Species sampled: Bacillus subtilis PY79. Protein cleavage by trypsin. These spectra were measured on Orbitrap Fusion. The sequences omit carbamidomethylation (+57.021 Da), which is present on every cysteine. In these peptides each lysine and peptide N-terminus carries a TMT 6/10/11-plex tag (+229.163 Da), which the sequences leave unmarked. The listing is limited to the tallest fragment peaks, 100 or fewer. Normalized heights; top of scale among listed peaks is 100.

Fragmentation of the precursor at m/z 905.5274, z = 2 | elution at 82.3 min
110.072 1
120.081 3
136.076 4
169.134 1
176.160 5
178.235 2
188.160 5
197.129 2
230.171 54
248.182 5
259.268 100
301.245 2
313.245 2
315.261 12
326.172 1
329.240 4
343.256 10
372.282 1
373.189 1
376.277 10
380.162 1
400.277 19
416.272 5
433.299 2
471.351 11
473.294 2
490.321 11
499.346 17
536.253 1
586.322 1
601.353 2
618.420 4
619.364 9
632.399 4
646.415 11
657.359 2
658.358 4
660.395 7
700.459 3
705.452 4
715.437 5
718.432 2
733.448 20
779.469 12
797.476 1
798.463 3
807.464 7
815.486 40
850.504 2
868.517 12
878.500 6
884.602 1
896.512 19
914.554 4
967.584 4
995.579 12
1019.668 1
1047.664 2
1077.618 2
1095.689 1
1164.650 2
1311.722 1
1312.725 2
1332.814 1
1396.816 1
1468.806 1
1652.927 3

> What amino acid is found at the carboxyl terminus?
K, that is, lysine.

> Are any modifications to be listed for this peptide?
No reportable modification.

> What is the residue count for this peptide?
Residues: 12.

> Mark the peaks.
376.28: y1 +K
490.32: y2 +N
619.36: y3 +E
718.43: y4 +V
815.49: y5 +P
914.55: y6 +V
1077.62: y7 +Y
1164.65: y8 +S
1311.72: y9 +F
343.26: b1 +I
400.28: b2 +G
499.35: b3 +V
646.42: b4 +F
733.45: b5 +S
896.51: b6 +Y
995.58: b7 +V
473.29: y2-NH3
601.35: y3-H2O
797.48: y5-H2O
798.46: y5-NH3
715.44: b5-H2O
878.50: b6-H2O
315.26: a1
372.28: a2
471.35: a3
618.42: a4
705.45: a5
868.52: a6
967.58: a7
169.13: internal VP-CO
197.13: internal VP
326.17: internal PVE
120.08: imm. F
136.08: imm. Y
230.17: whole tag
1312.73: y9 M+1

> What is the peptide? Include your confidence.
IGVFSYVPVENK (99%)

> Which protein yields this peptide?
Sporulation protein YpeB (ypeB, P38490), residues 326 to 337.

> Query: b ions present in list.
b1, b2, b3, b4, b5, b6 and b7.